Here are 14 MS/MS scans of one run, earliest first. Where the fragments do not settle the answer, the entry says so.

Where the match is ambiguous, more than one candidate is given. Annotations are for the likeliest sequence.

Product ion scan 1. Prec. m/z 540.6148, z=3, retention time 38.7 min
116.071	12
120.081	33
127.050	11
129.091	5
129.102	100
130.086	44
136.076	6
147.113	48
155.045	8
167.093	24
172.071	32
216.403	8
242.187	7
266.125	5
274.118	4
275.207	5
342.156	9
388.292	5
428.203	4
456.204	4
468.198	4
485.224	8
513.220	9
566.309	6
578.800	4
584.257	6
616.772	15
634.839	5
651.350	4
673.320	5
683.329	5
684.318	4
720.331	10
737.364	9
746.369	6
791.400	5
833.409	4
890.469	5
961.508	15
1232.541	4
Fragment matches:
- 147.113: y1
- 275.207: y2
- 388.292: y3
- 651.350: y10 2+
- 172.071: b2
- 513.220: b4
- 584.257: b5
- 683.329: b6
- 1232.541: b10
- 616.772: b10 2+
- 673.320: b11 2+
- 737.364: b12 2+
- 129.102: y1-H2O
- 130.086: y1-NH3
- 155.045: b2-NH3
- 485.224: a4
- 242.187: int LK
- 266.125: int H[+57.0215]A
- 342.156: int FH[+57.0215]
- 120.081: imm(F)
- 136.076: imm(Y)
Suggested sequence: GNFH[+57.0215]AVYRDDLKK (0.75) or another sequence or form (0.25)

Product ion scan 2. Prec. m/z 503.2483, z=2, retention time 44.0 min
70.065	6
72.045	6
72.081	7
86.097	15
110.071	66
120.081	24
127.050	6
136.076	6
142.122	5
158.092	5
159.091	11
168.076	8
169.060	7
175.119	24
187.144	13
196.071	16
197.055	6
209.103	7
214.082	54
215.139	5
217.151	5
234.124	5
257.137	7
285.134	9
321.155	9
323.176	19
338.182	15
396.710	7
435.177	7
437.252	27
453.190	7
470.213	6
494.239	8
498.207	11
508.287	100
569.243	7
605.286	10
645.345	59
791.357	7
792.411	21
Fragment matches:
- 175.119: y1
- 338.182: y2
- 437.252: y3
- 508.287: y4
- 645.345: y5
- 323.176: y5 2+
- 792.411: y6
- 396.710: y6 2+
- 214.082: b2
- 498.207: b4
- 569.243: b5
- 158.092: y1-NH3
- 321.155: y2-NH3
- 196.071: b2-H2O
- 197.055: b2-NH3
- 72.045: a1
- 470.213: a4
- 494.239: p-H2O 2+
- 209.103: int HA
- 257.137: int FH-CO
- 285.134: int FH
- 72.081: imm(V)
- 110.071: imm(H)
- 120.081: imm(F)
- 136.076: imm(Y)
Suggested sequence: [+42.0106]-GNFHAVYR (0.85) or another sequence or form (0.15)
Mods: acetylation on the N-terminus | Formula: C46H64N14O12

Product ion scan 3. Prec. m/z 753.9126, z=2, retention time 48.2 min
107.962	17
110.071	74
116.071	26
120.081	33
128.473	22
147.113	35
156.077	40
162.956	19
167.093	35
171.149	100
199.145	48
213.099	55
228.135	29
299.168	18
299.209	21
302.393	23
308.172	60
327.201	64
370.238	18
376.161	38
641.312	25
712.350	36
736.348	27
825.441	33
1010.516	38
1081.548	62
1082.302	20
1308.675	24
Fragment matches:
- 213.099: y1
- 376.161: y2
- 641.312: y4
- 712.350: y5
- 825.441: y6
- 1010.516: y8
- 1081.548: y9
- 1308.675: y12
- 199.145: b2
- 327.201: b4
- 171.149: a2
- 299.209: a4
- 228.135: int VAG
- 299.168: int NAL
- 110.071: imm(H)
Suggested sequence: VVAGVANALAHKYH[+57.0215] (0.70) or another sequence or form (0.30)

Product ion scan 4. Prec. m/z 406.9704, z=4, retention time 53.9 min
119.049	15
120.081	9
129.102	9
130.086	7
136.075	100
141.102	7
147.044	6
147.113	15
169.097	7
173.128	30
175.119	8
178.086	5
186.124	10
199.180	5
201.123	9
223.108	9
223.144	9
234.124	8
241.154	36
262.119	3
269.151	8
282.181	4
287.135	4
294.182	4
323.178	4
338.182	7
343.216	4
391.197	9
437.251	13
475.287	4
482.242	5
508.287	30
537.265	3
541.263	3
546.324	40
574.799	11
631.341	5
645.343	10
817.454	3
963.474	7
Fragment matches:
- 175.119: y1
- 338.182: y2
- 437.251: y3
- 508.287: y4
- 645.343: y5
- 323.178: y5 2+
- 963.474: y8
- 482.242: y8 2+
- 574.799: y9 2+
- 631.341: y10 2+
- 223.108: a2
- 173.128: int SL-CO
- 201.123: int SL
- 234.124: int NF-CO
- 262.119: int NF
- 120.081: imm(F)
- 136.075: imm(Y)
Suggested sequence: YSLIK[+57.0215]GNFHAVYR (0.75) or another sequence or form (0.25)

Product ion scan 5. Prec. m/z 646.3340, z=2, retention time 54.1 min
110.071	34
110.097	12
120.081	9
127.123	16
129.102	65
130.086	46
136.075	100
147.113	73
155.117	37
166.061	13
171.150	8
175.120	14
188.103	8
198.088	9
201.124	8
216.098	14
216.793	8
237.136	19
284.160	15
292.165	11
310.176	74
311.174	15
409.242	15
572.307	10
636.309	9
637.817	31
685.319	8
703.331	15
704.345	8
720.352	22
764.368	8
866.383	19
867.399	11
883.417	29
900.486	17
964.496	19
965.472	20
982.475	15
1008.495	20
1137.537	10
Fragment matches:
- 147.113: y1
- 310.176: y2
- 409.242: y3
- 572.307: y4
- 1008.495: y8
- 1137.537: y9
- 155.117: b1
- 284.160: b2
- 720.352: b6
- 883.417: b7
- 982.475: b8
- 129.102: y1-H2O
- 130.086: y1-NH3
- 292.165: y2-H2O
- 703.331: b6-NH3
- 866.383: b7-NH3
- 965.472: b8-NH3
- 127.123: a1
- 637.817: p-NH3 2+
- 136.075: imm(Y)
Suggested sequence: [+26.0157]-KESYSVYVYK (0.90)
Mods: an acetaldehyde adduct on the N-terminus

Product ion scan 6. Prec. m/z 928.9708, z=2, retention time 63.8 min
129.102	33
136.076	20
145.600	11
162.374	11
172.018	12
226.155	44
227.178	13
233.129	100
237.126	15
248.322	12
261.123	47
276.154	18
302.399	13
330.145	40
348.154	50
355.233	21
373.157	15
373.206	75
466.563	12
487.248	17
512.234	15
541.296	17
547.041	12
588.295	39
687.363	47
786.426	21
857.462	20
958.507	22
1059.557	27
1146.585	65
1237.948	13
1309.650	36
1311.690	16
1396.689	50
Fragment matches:
- 276.154: y2
- 373.206: y3
- 487.248: y4
- 588.295: y5
- 687.363: y6
- 786.426: y7
- 857.462: y8
- 958.507: y9
- 1059.557: y10
- 1146.585: y11
- 1309.650: y12
- 1396.689: y13
- 226.155: int PK
- 233.129: int PY-CO
- 261.123: int PY
- 348.154: int SPY
- 136.076: imm(Y)
Suggested sequence: LSPYSYSTTAVVTNPKE (0.99)
Mods: none | Formula: C83H129N19O29

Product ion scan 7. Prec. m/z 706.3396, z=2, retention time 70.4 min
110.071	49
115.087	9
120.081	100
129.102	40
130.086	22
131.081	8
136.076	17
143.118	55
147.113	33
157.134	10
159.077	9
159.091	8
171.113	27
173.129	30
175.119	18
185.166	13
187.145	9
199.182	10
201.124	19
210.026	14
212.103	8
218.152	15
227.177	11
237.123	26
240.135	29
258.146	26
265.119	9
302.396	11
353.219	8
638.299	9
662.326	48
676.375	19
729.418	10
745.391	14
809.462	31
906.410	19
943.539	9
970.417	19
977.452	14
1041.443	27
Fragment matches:
- 147.113: y1
- 218.152: y2
- 638.299: y5
- 970.417: y7
- 1041.443: y8
- 171.113: b2
- 258.146: b3
- 129.102: y1-H2O
- 130.086: y1-NH3
- 201.124: y2-NH3
- 906.410: y7-CH4SO
- 977.452: y8-CH4SO
- 240.135: b3-H2O
- 353.219: b4-H2O
- 143.118: a2
- 159.091: imm(W)
Suggested sequence: GISLANW[+31.9898]M[+15.9949]C[+57.0215]LAK (0.90)
Mods: dioxidation on W7, oxidation on M8 and carbamidomethylation on C9 | Formula: C60H98N16O19S2

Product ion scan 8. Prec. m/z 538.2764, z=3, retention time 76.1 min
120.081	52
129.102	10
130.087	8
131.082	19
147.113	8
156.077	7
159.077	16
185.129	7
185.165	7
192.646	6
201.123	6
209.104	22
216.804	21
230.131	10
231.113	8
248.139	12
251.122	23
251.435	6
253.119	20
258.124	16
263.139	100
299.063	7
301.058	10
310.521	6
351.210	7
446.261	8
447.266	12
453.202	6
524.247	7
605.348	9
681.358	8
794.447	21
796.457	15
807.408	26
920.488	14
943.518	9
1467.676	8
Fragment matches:
- 147.113: y1
- 131.082: y2 2+
- 263.139: y4 2+
- 794.447: y6
- 447.266: y7 2+
- 129.102: y1-H2O
- 130.087: y1-NH3
Suggested sequence: TDMELEVLRYTNK isolated at M+1 (0.99)
Mods: none | Formula: C69H114N18O24S

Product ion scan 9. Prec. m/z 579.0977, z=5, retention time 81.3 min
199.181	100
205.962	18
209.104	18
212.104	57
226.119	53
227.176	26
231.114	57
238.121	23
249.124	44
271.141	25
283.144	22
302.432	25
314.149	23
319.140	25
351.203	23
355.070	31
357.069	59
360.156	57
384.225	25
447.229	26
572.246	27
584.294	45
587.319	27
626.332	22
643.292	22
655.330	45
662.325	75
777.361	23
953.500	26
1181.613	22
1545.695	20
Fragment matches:
- 319.140: y2
- 584.294: y4
- 655.330: y5
- 953.500: y8
- 626.332: y12 2+
- 360.156: b3-H2O
- 249.124: a2
- 271.141: int QAA
- 572.246: int PQM[+15.9949]QA
Suggested sequence: EFTPQM[+15.9949]QAAYQKVVAGVANALAHKYH isolated at M+3 (0.55) or another sequence or form (0.45)

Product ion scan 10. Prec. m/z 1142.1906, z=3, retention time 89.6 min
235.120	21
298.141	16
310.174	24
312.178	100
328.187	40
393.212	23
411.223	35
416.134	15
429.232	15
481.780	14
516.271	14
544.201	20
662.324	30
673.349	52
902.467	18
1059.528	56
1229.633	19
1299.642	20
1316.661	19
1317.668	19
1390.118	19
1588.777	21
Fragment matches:
- 312.178: y2
- 328.187: b3
- 429.232: b4
- 516.271: b5
- 310.174: b3-H2O
- 411.223: b4-H2O
- 298.141: int PEA
Suggested sequence: EVVTSEDGSDC[+57.0215]PEAMDLGTLSGIGTLDGFRHR isolated at M+3 (0.60) or another sequence or form (0.40)

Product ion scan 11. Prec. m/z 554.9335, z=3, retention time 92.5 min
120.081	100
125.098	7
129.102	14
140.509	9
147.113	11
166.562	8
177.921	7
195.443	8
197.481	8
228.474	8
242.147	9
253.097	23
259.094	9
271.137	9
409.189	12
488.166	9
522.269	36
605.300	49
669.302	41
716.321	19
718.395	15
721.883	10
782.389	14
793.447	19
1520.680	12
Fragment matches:
- 409.189: y3
- 522.269: y4
- 669.302: y5
- 782.389: y6
- 242.147: b2
- 605.300: b5
- 716.321: b6-H2O
- 259.094: int EE
- 120.081: imm(F)
Suggested sequence: QLSFEEFIM[+15.9949]LM[+31.9898]AR (0.85) or another sequence or form (0.15)
Mods: oxidation on M9 and dioxidation on M11 | Formula: C73H115N17O23S2

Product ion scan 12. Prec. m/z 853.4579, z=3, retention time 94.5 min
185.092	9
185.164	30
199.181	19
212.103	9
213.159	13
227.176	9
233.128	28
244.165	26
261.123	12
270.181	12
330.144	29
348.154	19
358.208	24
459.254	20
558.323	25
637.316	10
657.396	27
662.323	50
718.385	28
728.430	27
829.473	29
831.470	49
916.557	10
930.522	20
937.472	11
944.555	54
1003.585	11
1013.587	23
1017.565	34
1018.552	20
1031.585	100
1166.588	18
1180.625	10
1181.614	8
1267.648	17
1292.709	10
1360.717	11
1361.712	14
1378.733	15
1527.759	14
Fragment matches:
- 244.165: y2
- 358.208: y3
- 459.254: y4
- 558.323: y5
- 657.396: y6
- 728.430: y7
- 829.473: y8
- 930.522: y9
- 1017.565: y10
- 1180.625: y11
- 1267.648: y12
- 1527.759: y14
- 718.385: b6
- 831.470: b7
- 944.555: b8
- 1031.585: b9
- 1378.733: b12
- 1360.717: b12-H2O
- 1361.712: b12-NH3
- 916.557: a8
- 1003.585: a9
- 185.092: int SP
- 199.181: int LL-CO
- 212.103: int NP
- 227.176: int LL
- 233.128: int PY-CO
- 261.123: int PY
- 270.181: int AVV
- 330.144: int SPY-H2O
- 348.154: int SPY
Suggested sequence: [+42.0106]-RYTIAALLSPYSYSTTAVVTNPK (0.40) or another sequence or form (0.60)

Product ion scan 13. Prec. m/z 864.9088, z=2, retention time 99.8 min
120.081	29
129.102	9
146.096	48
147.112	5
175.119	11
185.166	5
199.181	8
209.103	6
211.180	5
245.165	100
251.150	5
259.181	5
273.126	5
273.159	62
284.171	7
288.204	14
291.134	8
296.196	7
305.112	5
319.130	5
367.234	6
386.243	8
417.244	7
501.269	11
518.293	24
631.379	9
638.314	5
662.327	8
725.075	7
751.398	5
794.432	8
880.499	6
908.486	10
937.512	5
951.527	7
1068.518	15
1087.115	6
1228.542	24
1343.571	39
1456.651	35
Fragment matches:
- 175.119: y1
- 288.204: y2
- 417.244: y3
- 518.293: y4
- 631.379: y5
- 794.432: y6
- 908.486: y7
- 1068.518: y8
- 1228.542: y9
- 1343.571: y10
- 1456.651: y11
- 273.159: b2
- 386.243: b3
- 501.269: b4
- 245.165: a2
- 120.081: imm(F)
Suggested sequence: [+26.0157]-VFLDC[+57.0215]C[+57.0215]NYITELR (0.80) or another sequence or form (0.20)

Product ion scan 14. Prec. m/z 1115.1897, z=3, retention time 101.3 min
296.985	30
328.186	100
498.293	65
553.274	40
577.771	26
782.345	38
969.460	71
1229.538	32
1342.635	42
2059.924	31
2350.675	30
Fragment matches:
- 553.274: y4
- 969.460: b9
- 1229.538: b11
- 1342.635: b12
Suggested sequence: DSHSLTTNIMEILRGDFSSANNRDN[+0.9840]TYNR isolated at M+1 (0.25) or DSHSLTTNIMEILRGDFSSANNRDNTYNR isolated at M+2 (0.20) or DSHSLTTNIMEILRGDFSSAN[+0.9840]NRDNTYNR isolated at M+1 (0.05) or DSHSLTTNIMEILRGDFSSANN[+0.9840]RDNTYNR isolated at M+1 (0.05) or another sequence or form (0.45)
The extra dalton could be deamidation or an isotope peak.

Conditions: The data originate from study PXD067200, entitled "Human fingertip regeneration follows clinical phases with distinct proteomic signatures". The sample was taken from Homo sapiens. Recorded for this sample: material: wound fluid; clinical group: fingertip amputation wound; treatment: silicone finger cap. Peptides were produced with trypsin as the protease. The experiment used Q Exactive HF as its mass spectrometer.